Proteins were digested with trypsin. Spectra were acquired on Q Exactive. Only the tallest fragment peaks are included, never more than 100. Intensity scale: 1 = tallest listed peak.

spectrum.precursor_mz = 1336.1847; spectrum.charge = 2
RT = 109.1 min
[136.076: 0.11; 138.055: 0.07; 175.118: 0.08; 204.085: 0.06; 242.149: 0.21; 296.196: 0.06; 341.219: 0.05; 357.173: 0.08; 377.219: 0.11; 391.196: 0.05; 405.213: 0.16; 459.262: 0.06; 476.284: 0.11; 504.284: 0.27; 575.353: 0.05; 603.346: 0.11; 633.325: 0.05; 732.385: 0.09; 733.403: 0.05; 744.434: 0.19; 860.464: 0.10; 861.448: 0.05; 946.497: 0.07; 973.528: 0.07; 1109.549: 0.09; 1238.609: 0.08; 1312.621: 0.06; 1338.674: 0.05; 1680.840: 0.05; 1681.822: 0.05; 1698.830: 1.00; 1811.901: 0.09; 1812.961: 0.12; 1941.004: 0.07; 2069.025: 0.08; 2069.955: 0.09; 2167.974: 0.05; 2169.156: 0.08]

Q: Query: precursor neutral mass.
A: Multiplying (m/z − 1.00728) by 2 gives a neutral mass of 2670.355 Da.

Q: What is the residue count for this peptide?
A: 23 residues in total.

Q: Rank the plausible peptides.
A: GALYVVEQIPTYVEYSDQTNILR (confidence 99%)

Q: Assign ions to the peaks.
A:
136.08	imm(Y)
175.12	y1
242.15	b3
341.22	internal NIL
357.17	internal VEQ
377.22	a4
405.21	b4
476.28	a5
504.28	b5
575.35	a6
603.35	b6
732.39	b7
744.43	y6
860.46	b8
946.50	y8
973.53	b9
1109.55	y9
1238.61	y10
1680.84	y14-H2O
1681.82	y14-NH3
1698.83	y14
1811.90	y15
2069.03	y17

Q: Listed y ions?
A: y1, y6, y8, y9, y10, y14, y15 and y17.